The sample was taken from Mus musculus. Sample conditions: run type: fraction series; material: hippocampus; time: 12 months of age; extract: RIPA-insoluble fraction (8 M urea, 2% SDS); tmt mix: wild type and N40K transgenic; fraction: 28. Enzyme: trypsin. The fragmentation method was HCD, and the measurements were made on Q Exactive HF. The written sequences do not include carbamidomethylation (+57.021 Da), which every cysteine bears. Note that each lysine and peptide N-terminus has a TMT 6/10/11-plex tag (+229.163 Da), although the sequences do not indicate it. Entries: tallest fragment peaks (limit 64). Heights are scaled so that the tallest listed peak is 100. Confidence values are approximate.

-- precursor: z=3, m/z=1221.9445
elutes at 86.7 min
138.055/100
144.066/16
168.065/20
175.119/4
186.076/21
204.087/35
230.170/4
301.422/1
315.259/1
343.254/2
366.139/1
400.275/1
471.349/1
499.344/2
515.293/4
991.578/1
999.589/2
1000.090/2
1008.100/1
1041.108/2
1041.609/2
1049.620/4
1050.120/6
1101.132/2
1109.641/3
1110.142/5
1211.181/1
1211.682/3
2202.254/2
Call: LGVTNASLVLFRPGSVR with an N-glycan of about 1648 Da, composition not settled, taking the precursor as the M+1 isotope peak
Confidence: good
Labelled peaks: HexNAc fragment (138.055), HexNAc (204.087), HexNAc-H2O (186.076), HexNAc-2H2O (168.065), HexNAc fragment (144.066), Y1++ isotope (1110.142), intact tag (230.170), y5 (515.293), y1 (175.119), Y2++ isotope (1211.682), Y1++ (1109.641), b3 (499.344), b1 (343.254), b2 (400.275), a3 (471.349), HexHexNAc (366.139), Y0++ (1008.100), a1 (315.259), Y2++ (1211.181)